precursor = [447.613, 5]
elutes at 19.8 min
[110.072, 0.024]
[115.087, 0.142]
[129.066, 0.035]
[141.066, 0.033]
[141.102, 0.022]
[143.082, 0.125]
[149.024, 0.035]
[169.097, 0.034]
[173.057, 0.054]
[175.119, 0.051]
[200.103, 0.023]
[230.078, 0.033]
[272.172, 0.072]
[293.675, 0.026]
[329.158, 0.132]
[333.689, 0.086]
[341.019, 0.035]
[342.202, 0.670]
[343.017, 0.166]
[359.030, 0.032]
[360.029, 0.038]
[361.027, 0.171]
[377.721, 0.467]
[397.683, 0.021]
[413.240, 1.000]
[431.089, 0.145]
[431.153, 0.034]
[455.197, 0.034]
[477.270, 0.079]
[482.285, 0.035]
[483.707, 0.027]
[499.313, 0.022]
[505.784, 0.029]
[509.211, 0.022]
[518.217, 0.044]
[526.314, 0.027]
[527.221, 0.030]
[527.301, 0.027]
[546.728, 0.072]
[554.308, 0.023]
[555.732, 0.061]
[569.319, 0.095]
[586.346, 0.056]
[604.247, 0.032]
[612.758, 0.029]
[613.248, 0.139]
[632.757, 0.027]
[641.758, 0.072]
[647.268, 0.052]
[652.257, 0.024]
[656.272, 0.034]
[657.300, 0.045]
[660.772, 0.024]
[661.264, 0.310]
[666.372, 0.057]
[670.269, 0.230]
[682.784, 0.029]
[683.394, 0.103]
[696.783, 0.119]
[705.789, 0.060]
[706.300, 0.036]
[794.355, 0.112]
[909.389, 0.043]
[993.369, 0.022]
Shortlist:
  DGRPGSSHNGSGDGGAAAPSARPR (0.99)
Modified residues: none; Formula: C87H140N36O34; Calculated mass: 2233.0333 Da; Organism: Homo sapiens; Precursor neutral mass: 2233.029 Da; Stretches of unproven order: D1-G2, P4-S7, N9-D13, G15-A16, A21-R22
What each peak is: {"y8++": 413.240, "y6++": 342.202, "y7++": 377.721, "b15-NH3++": 661.264, "int AA-CO": 115.087, "b3": 329.158, "int AA": 143.082, "b16-NH3++": 696.783, "b8": 794.355, "y6": 683.394, "y5-NH3": 569.319, "y6-NH3++": 333.689, "y10++": 477.270, "y2": 272.172, "b12-NH3++": 546.728, "y6-NH3": 666.372, "y5": 586.346, "b2": 173.057, "y1": 175.119, "b7": 657.300, "b11-NH3++": 518.217, "int GA": 129.066, "y4-NH3": 482.285, "int AP": 169.097, "int GDG": 230.078, "b13-NH3++": 604.247, "y11++": 505.784, "b13++": 612.758, "b14-NH3++": 632.757, "y5++": 293.675, "immonium H": 110.072, "b15-H2O++": 660.772, "int GAA": 200.103, "y4": 499.313, "int AP-CO": 141.102, "b8++": 397.683}

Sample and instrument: The sample under study is from Homo sapiens. Enzyme: trypsin. Fragmentation = HCD.